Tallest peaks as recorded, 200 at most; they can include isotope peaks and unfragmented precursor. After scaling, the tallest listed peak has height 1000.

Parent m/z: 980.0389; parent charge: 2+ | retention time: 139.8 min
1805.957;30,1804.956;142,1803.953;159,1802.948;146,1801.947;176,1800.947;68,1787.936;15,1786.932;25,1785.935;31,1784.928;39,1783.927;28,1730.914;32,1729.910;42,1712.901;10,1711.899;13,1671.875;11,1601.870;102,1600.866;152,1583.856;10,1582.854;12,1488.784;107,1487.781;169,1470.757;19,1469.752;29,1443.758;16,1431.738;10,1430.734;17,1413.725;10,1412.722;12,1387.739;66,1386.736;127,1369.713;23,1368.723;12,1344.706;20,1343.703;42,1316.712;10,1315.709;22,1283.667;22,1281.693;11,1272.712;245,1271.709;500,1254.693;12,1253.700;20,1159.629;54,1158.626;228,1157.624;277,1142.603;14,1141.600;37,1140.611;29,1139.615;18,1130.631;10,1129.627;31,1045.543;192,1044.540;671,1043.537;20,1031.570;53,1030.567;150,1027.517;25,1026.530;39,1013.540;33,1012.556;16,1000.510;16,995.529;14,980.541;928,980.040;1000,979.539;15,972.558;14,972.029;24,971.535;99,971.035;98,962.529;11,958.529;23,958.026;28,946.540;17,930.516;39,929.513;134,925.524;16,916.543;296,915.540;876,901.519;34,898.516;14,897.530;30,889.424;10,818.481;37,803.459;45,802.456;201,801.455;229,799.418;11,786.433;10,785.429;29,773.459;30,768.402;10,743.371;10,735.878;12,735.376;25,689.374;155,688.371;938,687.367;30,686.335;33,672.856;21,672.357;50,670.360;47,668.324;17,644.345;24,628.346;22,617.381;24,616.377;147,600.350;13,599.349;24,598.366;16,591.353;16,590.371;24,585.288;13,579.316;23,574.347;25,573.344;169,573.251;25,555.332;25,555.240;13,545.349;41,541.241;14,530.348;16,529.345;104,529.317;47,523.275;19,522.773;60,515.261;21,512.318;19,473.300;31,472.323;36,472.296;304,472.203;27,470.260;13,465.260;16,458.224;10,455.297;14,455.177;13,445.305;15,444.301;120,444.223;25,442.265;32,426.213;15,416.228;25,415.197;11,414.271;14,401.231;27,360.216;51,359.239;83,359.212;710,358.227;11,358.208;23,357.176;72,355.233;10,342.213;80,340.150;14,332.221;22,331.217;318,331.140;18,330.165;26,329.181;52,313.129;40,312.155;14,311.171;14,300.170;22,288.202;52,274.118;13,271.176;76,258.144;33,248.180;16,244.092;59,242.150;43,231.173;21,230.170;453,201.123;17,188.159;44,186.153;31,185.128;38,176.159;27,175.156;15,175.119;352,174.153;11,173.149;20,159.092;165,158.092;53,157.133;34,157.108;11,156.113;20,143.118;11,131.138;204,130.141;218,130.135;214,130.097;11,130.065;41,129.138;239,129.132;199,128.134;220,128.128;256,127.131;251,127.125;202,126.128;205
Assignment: (tmt)-ELTDLQDLWSGIALR, 99%
Mods: a TMT 6/10/11-plex tag on the N-terminus; Molecular formula: C85[13C]4H144N21[15N]O27; Theoretical neutral mass: 1958.0676 Da; Backbone bonds with an ion: 14 of 14; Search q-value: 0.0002; From protein: Muscle-specific protein 300 kDa (Msp300, M9MRD1); Protein's organism: Drosophila melanogaster; Measured neutral mass: 1958.063 Da
Explained peaks:
126.13 reporter
127.13 reporter
127.13 reporter
128.13 reporter
128.13 reporter
129.13 reporter
129.14 reporter
130.14 reporter
130.14 reporter
131.14 reporter
157.11 y(1)-H2O
157.13 internal IA-CO
158.09 y(1)-NH3
159.09 Imm-W
175.12 y(1)
185.13 internal IA
230.17 cleaved tag
231.17 cleaved tag 13C
242.15 internal LQ
244.09 internal QD
258.14 internal SGI
271.18 y(2)-NH3
274.12 internal WS
288.20 y(2)
300.17 internal LW
312.16 internal LTD-H2O
313.13 internal WSG-H2O
329.18 internal SGIA
330.17 internal LTD
331.14 internal WSG
331.22 a(1)
332.22 a(1) 13C
342.21 y(3)-NH3
355.23 internal GIAL
357.18 internal DLQ
359.21 b(1)
359.24 y(3)
360.22 b(1) 13C
415.20 internal DLW
444.22 internal LWSG
444.30 a(2)
445.31 a(2) 13C
455.30 y(4)-NH3
458.22 internal TDLQ
470.26 internal LQDL
472.20 internal DLQD
472.30 b(2)
472.32 y(4)
473.30 b(2) 13C
512.32 y(5)-NH3
529.35 y(5)
530.35 y(5) 13C
545.35 a(3)
555.33 b(3)-H2O
573.34 b(3)
574.35 b(3) 13C
598.37 y(6)-H2O
599.35 y(6)-NH3
600.35 y(6)-NH3 13C
616.38 y(6)
617.38 y(6) 13C
670.36 b(4)-H2O
688.37 b(4)
689.37 b(4) 13C
773.46 a(5)
785.43 y(7)-NH3
786.43 y(7)-NH3 13C
801.46 b(5)
802.46 b(5) 13C
803.46 b(5) 13C2
897.53 y(8)-H2O
898.52 y(8)-NH3
901.52 a(6)
915.54 y(8)
916.54 y(8) 13C
929.51 b(6)
930.52 b(6) 13C
971.04 precursor-H2O++
971.54 precursor-H2O++ 13C
972.03 precursor-H2O++ 13C2
980.04 precursor++
980.54 precursor++ 13C
1012.56 y(9)-H2O
1013.54 y(9)-NH3
1026.53 b(7)-H2O
1027.52 b(7)-NH3
1030.57 y(9)
1031.57 y(9) 13C
1044.54 b(7)
1045.54 b(7) 13C
1129.63 a(8)
1130.63 a(8) 13C
1139.62 b(8)-H2O
1141.60 y(10)-NH3
1142.60 y(10)-NH3 13C
1157.62 b(8)
1158.63 b(8) 13C
1159.63 b(8) 13C2
1253.70 y(11)-H2O
1254.69 y(11)-H2O 13C
1271.71 y(11)
1272.71 y(11) 13C
1315.71 a(9)
1316.71 a(9) 13C
1343.70 b(9)
1344.71 b(9) 13C
1368.72 y(12)-H2O
1369.71 y(12)-NH3
1386.74 y(12)
1387.74 y(12) 13C
1412.72 b(10)-H2O
1413.73 b(10)-H2O 13C
1430.73 b(10)
1431.74 b(10) 13C
1469.75 b(11)-H2O
1470.76 b(11)-H2O 13C
1671.88 b(13)

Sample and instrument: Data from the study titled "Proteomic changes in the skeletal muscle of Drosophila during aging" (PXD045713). The biological material was derived from Drosophila melanogaster. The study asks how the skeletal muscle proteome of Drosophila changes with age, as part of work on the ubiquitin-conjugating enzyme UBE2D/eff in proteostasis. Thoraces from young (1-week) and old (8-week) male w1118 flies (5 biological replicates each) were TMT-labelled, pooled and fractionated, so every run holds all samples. Recorded for this sample: run type: fraction series; strain: w1118; material: thorax (skeletal muscle), male; mixed conditions: age 1 week and 8 weeks; fraction: 1. Enzymatic digestion was performed using trypsin. Precursors were fragmented using HCD; instrument: Orbitrap Fusion.